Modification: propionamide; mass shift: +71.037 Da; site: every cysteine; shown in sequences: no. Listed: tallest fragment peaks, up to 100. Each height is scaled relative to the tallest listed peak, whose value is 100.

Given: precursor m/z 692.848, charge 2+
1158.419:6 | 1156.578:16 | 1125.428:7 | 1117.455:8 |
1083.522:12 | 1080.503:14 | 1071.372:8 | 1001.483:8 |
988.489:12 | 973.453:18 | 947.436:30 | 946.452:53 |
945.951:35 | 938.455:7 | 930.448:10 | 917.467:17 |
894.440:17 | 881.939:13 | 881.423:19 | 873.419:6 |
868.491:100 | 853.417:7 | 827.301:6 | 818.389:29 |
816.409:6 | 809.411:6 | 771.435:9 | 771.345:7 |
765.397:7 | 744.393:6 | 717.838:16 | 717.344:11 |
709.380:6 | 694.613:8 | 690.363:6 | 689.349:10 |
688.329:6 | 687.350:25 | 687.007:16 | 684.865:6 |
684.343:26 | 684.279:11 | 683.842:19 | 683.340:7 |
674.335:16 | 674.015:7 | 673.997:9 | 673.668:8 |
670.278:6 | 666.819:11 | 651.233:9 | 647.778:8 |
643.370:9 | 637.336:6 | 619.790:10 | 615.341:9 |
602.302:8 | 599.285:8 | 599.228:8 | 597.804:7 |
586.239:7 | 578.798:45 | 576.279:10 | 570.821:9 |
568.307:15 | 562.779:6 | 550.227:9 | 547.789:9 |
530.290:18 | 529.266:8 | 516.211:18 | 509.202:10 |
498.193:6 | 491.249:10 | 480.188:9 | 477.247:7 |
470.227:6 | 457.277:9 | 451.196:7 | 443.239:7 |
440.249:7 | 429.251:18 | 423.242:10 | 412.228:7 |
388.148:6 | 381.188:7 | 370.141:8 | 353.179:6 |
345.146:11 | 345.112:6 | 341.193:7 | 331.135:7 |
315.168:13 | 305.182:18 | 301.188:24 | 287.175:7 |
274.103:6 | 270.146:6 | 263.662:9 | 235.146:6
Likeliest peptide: RPSAPQQEGEASK - 0.85
Modified residues: none; Monoisotopic mass: 1383.6743 Da; Intensity explained: 14%; Bonds covered: 8 of 12; Organism: Homo sapiens
Fragment assignments:
305.182: y3
491.249: y5
973.453: y9
341.193: b3
412.228: b4
637.336: b6
765.397: b7
894.440: b8
1080.503: b10
576.279: b11^2+
619.790: b12^2+
287.175: y3-H2O
683.842: precursor-H2O^2+
684.343: precursor-H2O^2+ isotope

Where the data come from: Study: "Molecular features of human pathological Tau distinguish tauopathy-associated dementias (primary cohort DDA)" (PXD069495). In terms of species, the sample is from Homo sapiens. Sample conditions: material: cerebral cortex; clinical group: Alzheimer disease; extract: sarkosyl-insoluble fraction. Digestion of the proteins employed trypsin. The mass spectrometer used for acquisition was timsTOF Pro.